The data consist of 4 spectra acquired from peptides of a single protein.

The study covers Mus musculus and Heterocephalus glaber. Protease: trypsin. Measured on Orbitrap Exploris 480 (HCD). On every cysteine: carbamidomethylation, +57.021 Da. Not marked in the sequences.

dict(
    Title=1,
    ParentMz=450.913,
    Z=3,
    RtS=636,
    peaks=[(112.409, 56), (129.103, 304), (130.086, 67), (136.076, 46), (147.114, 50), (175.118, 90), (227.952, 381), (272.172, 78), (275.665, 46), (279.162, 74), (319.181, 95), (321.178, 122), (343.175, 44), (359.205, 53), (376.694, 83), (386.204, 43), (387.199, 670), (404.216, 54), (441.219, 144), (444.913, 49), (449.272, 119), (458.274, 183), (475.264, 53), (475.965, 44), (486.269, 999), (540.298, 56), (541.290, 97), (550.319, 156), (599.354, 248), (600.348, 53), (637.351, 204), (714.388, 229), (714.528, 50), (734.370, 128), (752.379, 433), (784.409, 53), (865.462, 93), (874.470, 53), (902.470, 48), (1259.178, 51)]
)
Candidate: RTEVLDSTKSSK
Match confidence: very high
Annotated peaks: 147.114 (y1) | 321.178 (y3) | 449.272 (y4) | 550.319 (y5) | 275.665 (y5 2+) | 637.351 (y6) | 319.181 (y6 2+) | 752.379 (y7) | 376.694 (y7 2+) | 865.462 (y8) | 387.199 (b3) | 486.269 (b4) | 599.354 (b5) | 714.388 (b6) | 902.470 (b8) | 129.103 (y1-H2O) | 130.086 (y1-NH3) | 734.370 (y7-H2O) | 359.205 (a3) | 458.274 (a4) | 874.470 (a8) | 444.913 (p-H2O 3+) | 404.216 (int. STKS)

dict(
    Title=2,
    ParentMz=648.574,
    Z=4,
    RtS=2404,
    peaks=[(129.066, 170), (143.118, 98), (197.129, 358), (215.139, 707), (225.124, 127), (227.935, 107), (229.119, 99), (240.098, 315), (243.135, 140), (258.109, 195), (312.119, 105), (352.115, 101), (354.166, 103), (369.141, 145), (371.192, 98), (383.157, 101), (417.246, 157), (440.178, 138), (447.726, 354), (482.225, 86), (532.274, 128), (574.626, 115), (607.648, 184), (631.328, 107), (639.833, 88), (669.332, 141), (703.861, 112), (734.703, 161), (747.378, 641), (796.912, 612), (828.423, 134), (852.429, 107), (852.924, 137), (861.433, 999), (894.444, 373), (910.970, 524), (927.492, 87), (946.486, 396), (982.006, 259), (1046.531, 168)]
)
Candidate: EIEQEAAVEVSQLRDPQHDLER
Match confidence: very high
Annotated peaks: 417.246 (y3) | 532.274 (y4) | 669.332 (y5) | 894.444 (y7) | 447.726 (y7 2+) | 639.833 (y10 2+) | 703.861 (y11 2+) | 747.378 (y12 2+) | 796.912 (y13 2+) | 861.433 (y14 2+) | 574.626 (y14 3+) | 910.970 (y15 2+) | 607.648 (y15 3+) | 946.486 (y16 2+) | 631.328 (y16 3+) | 982.006 (y17 2+) | 1046.531 (y18 2+) | 243.135 (b2) | 852.429 (y14-H2O 2+) | 852.924 (y14-NH3 2+) | 225.124 (b2-H2O) | 354.166 (b3-H2O) | 482.225 (b4-H2O) | 215.139 (a2) | 229.119 (int. VE) | 240.098 (int. EQ-H2O) | 258.109 (int. EQ) | 371.192 (int. IEQ)

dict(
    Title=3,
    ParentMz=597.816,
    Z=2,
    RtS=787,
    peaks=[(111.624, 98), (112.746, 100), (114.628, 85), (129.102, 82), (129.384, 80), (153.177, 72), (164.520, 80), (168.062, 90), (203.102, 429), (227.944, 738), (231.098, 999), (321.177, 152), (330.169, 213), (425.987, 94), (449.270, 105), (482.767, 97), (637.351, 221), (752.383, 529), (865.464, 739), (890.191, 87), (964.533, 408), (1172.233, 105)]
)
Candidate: TEVLDSTKSSK
Match confidence: very high
Annotated peaks: 321.177 (y3) | 449.270 (y4) | 637.351 (y6) | 752.383 (y7) | 865.464 (y8) | 964.533 (y9) | 482.767 (y9 2+) | 231.098 (b2) | 330.169 (b3) | 129.102 (y1-H2O) | 203.102 (a2)

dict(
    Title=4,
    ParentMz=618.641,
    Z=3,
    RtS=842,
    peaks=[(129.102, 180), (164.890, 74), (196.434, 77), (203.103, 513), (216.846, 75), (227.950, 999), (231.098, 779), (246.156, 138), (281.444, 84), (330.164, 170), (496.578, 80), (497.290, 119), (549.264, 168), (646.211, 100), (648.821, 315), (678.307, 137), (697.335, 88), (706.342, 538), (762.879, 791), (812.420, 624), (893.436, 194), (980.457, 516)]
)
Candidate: TEVLDSTKSSKESSEAR
Match confidence: very high
Annotated peaks: 246.156 (y2) | 549.264 (y5) | 678.307 (y6) | 893.436 (y8) | 980.457 (y9) | 648.821 (y12 2+) | 706.342 (y13 2+) | 762.879 (y14 2+) | 812.420 (y15 2+) | 231.098 (b2) | 330.164 (b3) | 697.335 (y13-H2O 2+) | 203.103 (a2)

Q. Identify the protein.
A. Cytochrome b-c1 complex subunit Rieske, mitochondrial (UQCRFS1, G5BL47, Heterocephalus glaber).

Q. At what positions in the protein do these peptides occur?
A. RTEVLDSTKSSK (93-104), TEVLDSTKSSK (94-104), TEVLDSTKSSKESSEAR (94-110), EIEQEAAVEVSQLRDPQHDLER (183-204).

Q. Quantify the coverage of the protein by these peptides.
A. The sequence coverage is 40 of 274 residues, equal to 15%.